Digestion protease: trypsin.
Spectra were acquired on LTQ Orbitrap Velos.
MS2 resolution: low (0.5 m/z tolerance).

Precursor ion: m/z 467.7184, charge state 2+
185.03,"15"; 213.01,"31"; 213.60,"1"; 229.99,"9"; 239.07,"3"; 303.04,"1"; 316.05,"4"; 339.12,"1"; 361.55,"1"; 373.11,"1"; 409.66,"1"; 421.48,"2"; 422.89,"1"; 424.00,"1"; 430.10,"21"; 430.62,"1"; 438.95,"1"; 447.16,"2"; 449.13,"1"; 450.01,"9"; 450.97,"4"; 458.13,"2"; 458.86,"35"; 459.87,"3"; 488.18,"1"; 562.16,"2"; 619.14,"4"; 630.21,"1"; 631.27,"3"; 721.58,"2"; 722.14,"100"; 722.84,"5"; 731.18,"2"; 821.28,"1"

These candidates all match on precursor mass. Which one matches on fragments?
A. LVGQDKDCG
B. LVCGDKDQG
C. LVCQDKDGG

LVCGDKDQG (B). Totals of matched b and y ions: 5 for A, 12 for B and 7 for C.

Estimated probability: 99%
Annotated peaks:
619.14,y6
722.14,y7
213.01,b2
316.05,b3
373.11,b4
731.18,b7
185.03,a2
430.10,y4-NH3 or b8 2+
458.86,prec-H2O 2+